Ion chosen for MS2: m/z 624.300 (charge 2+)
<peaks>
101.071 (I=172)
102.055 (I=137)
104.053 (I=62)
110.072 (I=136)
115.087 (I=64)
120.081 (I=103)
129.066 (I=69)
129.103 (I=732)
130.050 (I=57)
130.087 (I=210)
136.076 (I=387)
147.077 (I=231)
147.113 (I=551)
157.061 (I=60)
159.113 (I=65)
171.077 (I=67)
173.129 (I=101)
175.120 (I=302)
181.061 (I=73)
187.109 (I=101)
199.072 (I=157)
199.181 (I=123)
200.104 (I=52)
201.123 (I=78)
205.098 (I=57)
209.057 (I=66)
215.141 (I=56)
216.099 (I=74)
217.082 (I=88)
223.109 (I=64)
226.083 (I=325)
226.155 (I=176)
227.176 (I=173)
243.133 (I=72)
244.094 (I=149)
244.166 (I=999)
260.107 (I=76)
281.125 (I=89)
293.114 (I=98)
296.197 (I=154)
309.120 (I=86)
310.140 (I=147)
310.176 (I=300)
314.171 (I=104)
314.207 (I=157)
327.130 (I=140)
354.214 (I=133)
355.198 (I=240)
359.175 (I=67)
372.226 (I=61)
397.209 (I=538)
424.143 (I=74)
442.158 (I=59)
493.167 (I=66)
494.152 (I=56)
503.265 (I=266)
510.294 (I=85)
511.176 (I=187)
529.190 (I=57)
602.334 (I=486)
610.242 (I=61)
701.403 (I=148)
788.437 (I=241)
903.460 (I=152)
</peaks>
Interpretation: ENTDSVVMQPK (prob. 99%)
Modifications: none
Share of listed intensity explained: 57%
Protein: CCAAT/enhancer-binding protein zeta (CEBPZ, Q03701)
Matched peaks:
| m/z | ion |
|---|---|
| 147.113 | y1 |
| 244.166 | y2 |
| 372.226 | y3 |
| 503.265 | y4 |
| 602.334 | y5 |
| 701.403 | y6 |
| 788.437 | y7 |
| 903.460 | y8 |
| 244.094 | b2 |
| 129.103 | y1-H2O |
| 130.087 | y1-NH3 |
| 226.155 | y2-H2O |
| 354.214 | y3-H2O |
| 355.198 | y3-NH3 |
| 226.083 | b2-H2O |
| 327.130 | b3-H2O |
| 442.158 | b4-H2O |
| 529.190 | b5-H2O |
| 102.055 | a1 |
| 216.099 | a2 |
| 159.113 | internal SV-CO |
| 187.109 | internal SV |
| 199.072 | internal TD-H2O |
| 217.082 | internal TD |
| 260.107 | internal MQ |
| 359.175 | internal VMQ |
| 101.071 | immonium Q |
| 104.053 | immonium M |

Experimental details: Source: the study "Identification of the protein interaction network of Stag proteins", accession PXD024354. The origin of the sample is Homo sapiens. Digestion protease: trypsin. Analysis was carried out on Q Exactive. The peak lists were processed by MaxQuant, which moves fragments of known charge to their 1+ m/z.